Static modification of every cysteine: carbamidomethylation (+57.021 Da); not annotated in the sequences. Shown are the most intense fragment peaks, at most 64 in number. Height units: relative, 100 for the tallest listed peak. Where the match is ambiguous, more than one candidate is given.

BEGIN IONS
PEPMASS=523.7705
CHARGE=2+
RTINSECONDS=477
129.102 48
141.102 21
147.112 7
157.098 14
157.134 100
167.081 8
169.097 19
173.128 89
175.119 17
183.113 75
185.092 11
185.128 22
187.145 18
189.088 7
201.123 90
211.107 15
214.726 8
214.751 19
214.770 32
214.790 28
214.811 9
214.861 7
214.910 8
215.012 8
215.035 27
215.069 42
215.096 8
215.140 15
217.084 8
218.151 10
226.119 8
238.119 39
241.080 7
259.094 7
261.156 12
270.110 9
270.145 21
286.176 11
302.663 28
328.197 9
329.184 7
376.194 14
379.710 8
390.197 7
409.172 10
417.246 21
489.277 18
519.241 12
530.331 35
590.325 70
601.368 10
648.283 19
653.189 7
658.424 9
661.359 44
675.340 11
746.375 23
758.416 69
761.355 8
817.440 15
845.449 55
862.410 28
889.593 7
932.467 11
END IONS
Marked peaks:
- y1-18, 129.102
- y1, 147.112
- a2, 157.134
- b2, 185.128
- y2, 261.156
- b3, 286.176
- y3, 390.197
- y4, 519.241
- y5, 648.283
- y7, 862.410
Proposed peptide: AITLEEENK
ID confidence: 99%
Lower-ranked matches: none found
Modified residues: none; Formula: C44H75N11O18; Share of listed intensity explained: 18%; Backbone bonds with an ion: 7 of 8; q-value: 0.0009; Stretches of unproven order: A1-I2

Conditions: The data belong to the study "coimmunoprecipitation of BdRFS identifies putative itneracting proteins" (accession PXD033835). Origin (species): Brachypodium distachyon. The sample: material: leaf; health: healthy; extract: co-immunoprecipitation eluate, in-gel trypsin digest. Proteolysis was carried out with trypsin. Fragmentation by HCD; spectra measured on Q Exactive HF.